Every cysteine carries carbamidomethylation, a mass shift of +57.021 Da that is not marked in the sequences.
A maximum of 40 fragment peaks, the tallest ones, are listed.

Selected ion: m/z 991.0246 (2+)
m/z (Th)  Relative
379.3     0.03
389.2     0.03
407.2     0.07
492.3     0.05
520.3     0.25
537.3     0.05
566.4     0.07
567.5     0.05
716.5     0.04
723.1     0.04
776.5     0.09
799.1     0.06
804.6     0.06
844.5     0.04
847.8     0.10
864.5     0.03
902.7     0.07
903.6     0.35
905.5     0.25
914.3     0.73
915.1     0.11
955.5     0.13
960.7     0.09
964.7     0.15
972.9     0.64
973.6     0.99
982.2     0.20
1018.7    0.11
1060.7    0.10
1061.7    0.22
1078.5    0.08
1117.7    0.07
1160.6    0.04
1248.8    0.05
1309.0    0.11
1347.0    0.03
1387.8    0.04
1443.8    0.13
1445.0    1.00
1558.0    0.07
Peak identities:
ion	m/z
b4-NH3+	407.2
b5-NH3+	520.3
b5+	537.3
y5+	566.4
b7-NH3+	716.5
y13++	723.1
y7+	804.6
b8+	864.5
y8+	903.6
b17++	914.3
prec-H2O++	982.2
y9+	1018.7
b10-H2O+	1060.7
b10-NH3+	1061.7
b10+	1078.5
y10+	1117.7
b11-NH3+	1160.6
y11+	1248.8
a13+	1387.8
y13+	1445.0
y14+	1558.0
Assignment: QGTHLPVMVDVTHSTGR(+10.01)K(+8.01), near certain
Modifications: a heavy SILAC label on R17 and a heavy SILAC label on K18
Chemical formula: C71[13C]12H139N21[15N]6O26S
Calculated monoisotopic mass: 1980.0330 Da
Explained intensity: 54%
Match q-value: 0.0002
Species: Staphylococcus aureus
Observed mass: 1980.035 Da
Order not shown by the fragments: Q1-H4, P6-V7, T12-H13, S14-R17

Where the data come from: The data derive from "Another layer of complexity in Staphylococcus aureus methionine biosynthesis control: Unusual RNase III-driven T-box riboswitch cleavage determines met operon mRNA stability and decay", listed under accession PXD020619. Origin (species): Staphylococcus aureus subsp. aureus str. Newman. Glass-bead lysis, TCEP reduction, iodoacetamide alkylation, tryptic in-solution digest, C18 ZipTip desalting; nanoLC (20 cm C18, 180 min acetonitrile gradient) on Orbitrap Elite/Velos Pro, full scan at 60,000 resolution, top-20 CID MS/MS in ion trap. Recorded for this sample: strain: Newman; material: cells; medium: chemically defined medium without methionine; treatment: methionine addition after methionine deprivation; dose: 10 mM methionine. The proteins underwent trypsin digestion. Low-resolution MS/MS; allow 0.5 m/z on fragment masses.